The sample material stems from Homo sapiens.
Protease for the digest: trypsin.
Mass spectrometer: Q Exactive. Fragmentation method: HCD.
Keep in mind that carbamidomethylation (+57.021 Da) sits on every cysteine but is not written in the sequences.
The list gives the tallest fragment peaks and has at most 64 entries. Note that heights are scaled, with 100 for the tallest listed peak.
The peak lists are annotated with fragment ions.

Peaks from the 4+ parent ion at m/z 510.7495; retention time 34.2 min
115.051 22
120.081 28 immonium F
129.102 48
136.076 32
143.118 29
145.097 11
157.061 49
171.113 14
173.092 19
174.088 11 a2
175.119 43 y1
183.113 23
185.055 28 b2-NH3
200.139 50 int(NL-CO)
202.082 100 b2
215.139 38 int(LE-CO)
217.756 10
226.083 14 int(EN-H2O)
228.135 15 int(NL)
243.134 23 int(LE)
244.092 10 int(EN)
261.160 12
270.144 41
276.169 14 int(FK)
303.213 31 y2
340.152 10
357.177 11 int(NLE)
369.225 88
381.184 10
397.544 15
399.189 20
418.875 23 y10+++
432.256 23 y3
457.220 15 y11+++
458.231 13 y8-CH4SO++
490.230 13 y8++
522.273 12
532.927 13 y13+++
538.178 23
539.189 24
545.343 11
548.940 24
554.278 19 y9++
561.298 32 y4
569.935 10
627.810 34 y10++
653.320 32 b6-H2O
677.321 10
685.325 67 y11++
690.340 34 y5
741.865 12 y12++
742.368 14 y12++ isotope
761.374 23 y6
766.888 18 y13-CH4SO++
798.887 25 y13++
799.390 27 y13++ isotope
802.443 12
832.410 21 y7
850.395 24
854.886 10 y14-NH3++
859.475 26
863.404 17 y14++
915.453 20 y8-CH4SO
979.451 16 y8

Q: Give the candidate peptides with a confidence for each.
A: SNLENIDFKM[Oxidation]AAEEEKR
Confidence: 99%
Not ruled out: n/a

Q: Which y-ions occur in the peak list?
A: y1, y2, y3, y4, y5, y6, y7, y8, y9, y10, y11, y12, y13 and y14.

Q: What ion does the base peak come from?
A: The ion observed at m/z 202.082 is b2. It represents the first 2 residues (SN), charge 1+.

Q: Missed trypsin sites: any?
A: 2 in total, after K9 and K16.